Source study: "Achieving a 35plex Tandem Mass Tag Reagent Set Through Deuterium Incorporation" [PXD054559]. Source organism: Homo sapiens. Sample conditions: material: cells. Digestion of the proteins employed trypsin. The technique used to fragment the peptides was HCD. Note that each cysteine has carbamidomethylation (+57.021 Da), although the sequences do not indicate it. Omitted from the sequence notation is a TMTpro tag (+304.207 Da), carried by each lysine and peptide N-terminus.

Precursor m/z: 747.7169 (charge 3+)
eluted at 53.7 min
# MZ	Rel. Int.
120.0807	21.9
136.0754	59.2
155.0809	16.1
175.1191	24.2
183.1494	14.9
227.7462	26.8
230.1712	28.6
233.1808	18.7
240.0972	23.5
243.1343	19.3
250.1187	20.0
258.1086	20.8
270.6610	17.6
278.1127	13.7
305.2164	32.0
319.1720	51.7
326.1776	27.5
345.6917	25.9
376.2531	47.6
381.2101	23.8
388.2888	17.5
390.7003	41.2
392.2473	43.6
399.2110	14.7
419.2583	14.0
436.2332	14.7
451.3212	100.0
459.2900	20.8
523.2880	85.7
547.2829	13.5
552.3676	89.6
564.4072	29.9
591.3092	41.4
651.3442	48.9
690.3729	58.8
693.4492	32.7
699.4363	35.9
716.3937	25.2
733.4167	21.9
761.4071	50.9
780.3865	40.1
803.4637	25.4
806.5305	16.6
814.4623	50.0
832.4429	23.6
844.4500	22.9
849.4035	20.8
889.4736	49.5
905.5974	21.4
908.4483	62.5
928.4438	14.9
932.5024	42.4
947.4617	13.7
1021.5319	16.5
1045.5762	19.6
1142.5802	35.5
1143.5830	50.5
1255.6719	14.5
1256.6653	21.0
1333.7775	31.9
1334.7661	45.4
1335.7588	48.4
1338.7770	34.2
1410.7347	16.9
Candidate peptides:
1) AM[Oxidation]QEQLENYDFTK	very high, 99%
Modifications: oxidation on M2
Error: +0.4 ppm
Explained intensity: 37%
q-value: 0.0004
Source protein: EH domain-containing protein 4 (EHD4, Q9H223)
Species: Homo sapiens
Precursor neutral mass: 2240.129 Da
Identified fragments:
451.3212 → y1+
552.3676 → y2+
523.2880 → b2+
908.4483 → b5+
136.0754 → imm Y
814.4623 → y4+
651.3442 → b3+
376.2531 → b1+
780.3865 → b4+
699.4363 → y3+
305.2164 → whole tag
716.3937 → b4-CH4SO+
844.4500 → b5-CH4SO+
120.0807 → imm F
459.2900 → b2-CH4SO+
1021.5319 → b6+